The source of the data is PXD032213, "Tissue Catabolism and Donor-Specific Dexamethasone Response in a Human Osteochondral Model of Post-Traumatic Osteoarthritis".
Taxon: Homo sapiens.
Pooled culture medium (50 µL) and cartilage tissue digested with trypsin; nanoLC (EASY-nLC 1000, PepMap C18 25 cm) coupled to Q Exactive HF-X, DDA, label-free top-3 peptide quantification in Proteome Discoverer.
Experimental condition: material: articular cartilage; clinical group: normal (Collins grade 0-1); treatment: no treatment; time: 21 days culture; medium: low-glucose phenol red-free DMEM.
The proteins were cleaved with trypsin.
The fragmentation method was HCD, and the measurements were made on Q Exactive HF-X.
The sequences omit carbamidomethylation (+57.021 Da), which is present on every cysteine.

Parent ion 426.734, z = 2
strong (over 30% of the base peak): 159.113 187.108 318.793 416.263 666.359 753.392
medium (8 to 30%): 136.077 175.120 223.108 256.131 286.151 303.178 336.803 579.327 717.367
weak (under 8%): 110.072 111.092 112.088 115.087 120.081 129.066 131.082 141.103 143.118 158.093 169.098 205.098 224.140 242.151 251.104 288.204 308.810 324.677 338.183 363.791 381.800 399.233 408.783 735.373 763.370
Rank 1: VSSYLQR [confident]
Explained intensity: 74%; Bond coverage: 6 of 6; From protein: Matrilin-3 (MATN3, O15232); Position in protein: 458-464; Species: Homo sapiens
Peak annotations:
ion	m/z
imm R-NH3	112.088
imm Y	136.077
y1-NH3	158.093
a2	159.113
b2-H2O	169.098
y1	175.120
b2	187.108
internal SY-CO	223.108
internal LQ	242.151
internal SY	251.104
b3-H2O	256.131
y2-NH3	286.151
y2	303.178
y5-H2O²⁺	324.677
y3-NH3	399.233
y3	416.263
y4	579.327
y5	666.359
y6	753.392